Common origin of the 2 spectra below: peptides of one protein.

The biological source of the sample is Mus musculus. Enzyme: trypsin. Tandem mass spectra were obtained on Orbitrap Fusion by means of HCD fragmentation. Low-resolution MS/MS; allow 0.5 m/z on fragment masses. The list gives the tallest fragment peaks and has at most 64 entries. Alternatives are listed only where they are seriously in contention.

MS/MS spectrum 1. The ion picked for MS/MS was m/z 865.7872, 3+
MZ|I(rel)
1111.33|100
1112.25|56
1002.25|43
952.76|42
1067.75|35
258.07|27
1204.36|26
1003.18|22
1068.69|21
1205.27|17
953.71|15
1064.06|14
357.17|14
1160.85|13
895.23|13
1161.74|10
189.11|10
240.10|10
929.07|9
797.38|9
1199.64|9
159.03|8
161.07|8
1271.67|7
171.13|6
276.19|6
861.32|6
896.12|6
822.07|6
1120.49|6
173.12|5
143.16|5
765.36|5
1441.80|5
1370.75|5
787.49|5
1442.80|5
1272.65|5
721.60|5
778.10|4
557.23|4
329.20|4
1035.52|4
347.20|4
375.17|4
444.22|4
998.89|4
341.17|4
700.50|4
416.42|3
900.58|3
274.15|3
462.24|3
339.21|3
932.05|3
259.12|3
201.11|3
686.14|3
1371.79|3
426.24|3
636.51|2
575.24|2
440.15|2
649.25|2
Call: STSVSMVDFSIAVENQLSGNLLRK
Est. probability: 99%
Matched peaks:
| m/z | ion |
|---|---|
| 161.07 | a2 |
| 171.13 | b2-H2O |
| 189.11 | b2 |
| 258.07 | b3-H2O |
| 276.19 | b3 |
| 357.17 | b4-H2O |
| 375.17 | b4 |
| 416.42 | y3 |
| 444.22 | b5-H2O |
| 462.24 | b5 |
| 575.24 | b6-H2O |
| 636.51 | y11++ |
| 686.14 | y12++ |
| 700.50 | y6 |
| 721.60 | y13++ |
| 778.10 | y14++ |
| 787.49 | y7 |
| 895.23 | y16++ |
| 900.58 | y8 |
| 952.76 | y17++ |
| 1002.25 | y18++ |
| 1067.75 | y19++ |
| 1111.33 | y20++ |
| 1160.85 | y21++ |
| 1204.36 | y22++ |
| 1271.67 | y11 |
| 1272.65 | y11 iso1 |
| 1370.75 | y12 |
| 1371.79 | y12 iso1 |
| 1441.80 | y13 |
| 1442.80 | y13 iso1 |

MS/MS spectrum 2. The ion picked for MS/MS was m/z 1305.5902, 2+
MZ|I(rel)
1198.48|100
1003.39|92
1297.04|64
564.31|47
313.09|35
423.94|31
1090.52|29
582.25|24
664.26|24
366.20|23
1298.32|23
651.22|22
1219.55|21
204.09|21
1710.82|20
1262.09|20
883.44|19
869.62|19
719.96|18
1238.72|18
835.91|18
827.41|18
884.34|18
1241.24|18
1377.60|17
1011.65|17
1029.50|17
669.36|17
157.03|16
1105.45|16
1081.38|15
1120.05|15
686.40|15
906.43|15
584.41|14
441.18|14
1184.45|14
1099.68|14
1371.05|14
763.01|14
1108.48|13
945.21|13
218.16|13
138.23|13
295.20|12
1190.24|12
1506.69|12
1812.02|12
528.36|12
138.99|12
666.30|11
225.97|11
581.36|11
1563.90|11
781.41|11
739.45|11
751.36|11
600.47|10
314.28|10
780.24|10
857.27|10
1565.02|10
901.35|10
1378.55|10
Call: QSPQSASLTFGEGTESPGGQSCQQAK
Est. probability: 99%
Matched peaks:
| m/z | ion |
|---|---|
| 218.16 | y2 |
| 295.20 | b3-H2O |
| 313.09 | b3 |
| 441.18 | b4 |
| 528.36 | b5 |
| 581.36 | b6-H2O |
| 582.25 | b6-NH3 |
| 664.26 | y6 |
| 669.36 | b7-NH3 |
| 686.40 | b7 |
| 781.41 | b8-H2O |
| 883.44 | b9-NH3 |
| 906.43 | y9 |
| 1003.39 | y10 |
| 1029.50 | b10-H2O |
| 1090.52 | y11 |
| 1198.48 | y24++ |
| 1219.55 | y12 |
| 1297.04 | p-H2O++ |
| 1377.60 | y14 |
| 1378.55 | y14 iso1 |
| 1506.69 | y15 |
| 1710.82 | y17 |

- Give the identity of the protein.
  FERM, ARHGEF and pleckstrin domain-containing protein 1 (Farp1, F8VPU2).

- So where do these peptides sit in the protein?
  QSPQSASLTFGEGTESPGGQSCQQAK (388-413), STSVSMVDFSIAVENQLSGNLLRK (922-945).

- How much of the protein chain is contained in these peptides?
  Sequence coverage is 5% (50 of 1048 residues).